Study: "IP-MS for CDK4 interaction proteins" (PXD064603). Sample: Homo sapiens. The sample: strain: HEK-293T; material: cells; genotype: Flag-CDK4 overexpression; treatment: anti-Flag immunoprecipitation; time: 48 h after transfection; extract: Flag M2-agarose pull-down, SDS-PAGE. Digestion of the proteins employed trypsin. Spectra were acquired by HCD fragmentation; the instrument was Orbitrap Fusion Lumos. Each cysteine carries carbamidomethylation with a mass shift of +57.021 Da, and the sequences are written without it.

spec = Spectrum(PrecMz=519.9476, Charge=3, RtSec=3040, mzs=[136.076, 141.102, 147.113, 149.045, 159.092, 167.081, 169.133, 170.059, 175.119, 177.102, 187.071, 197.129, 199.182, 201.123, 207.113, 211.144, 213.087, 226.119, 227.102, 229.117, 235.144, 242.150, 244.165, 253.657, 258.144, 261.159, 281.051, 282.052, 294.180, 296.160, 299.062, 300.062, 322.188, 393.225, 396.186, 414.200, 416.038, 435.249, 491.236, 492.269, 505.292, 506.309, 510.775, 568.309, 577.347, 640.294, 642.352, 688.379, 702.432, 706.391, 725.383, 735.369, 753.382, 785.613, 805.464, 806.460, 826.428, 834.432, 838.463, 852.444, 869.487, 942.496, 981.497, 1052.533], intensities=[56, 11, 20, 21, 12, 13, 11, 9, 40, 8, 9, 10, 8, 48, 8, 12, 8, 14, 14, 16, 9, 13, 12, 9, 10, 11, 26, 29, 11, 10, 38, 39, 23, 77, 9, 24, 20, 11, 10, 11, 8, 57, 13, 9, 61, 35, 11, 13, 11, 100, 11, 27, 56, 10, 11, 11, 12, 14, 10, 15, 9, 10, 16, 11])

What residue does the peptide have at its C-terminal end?
Arginine, written R.

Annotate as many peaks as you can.
| m/z | ion |
|---|---|
| 706.391 | y6 |
| 393.225 | y3 |
| 577.347 | y5 |
| 506.309 | y4 |
| 753.382 | b7 |
| 201.123 | VE-CO internal |
| 175.119 | y1 |
| 640.294 | b6 |
| 735.369 | b7-H2O |
| 414.200 | b4 |
| 322.188 | y2 |
| 981.497 | b9 |
| 229.117 | VE internal |
| 852.444 | b8 |
| 226.119 | PQ internal |
| 834.432 | b8-H2O |
| 227.102 | PE internal |
| 688.379 | y6-H2O |
| 167.081 | b2-H2O |
| 806.460 | y7 M+1 |
| 805.464 | y7 |
| 725.383 | a7 |
| 1052.533 | b10 |
| 253.657 | y4 2+ |
| 396.186 | b4-H2O |

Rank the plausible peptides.
SPQTPELVEALAFR
ID confidence: very high

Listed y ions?
y1, y2, y3, y4, y5, y6 and y7.

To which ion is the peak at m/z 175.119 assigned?
That peak, m/z 175.119, is y1: the last residue (R), charge 1+.

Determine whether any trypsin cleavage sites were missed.
Zero missed sites.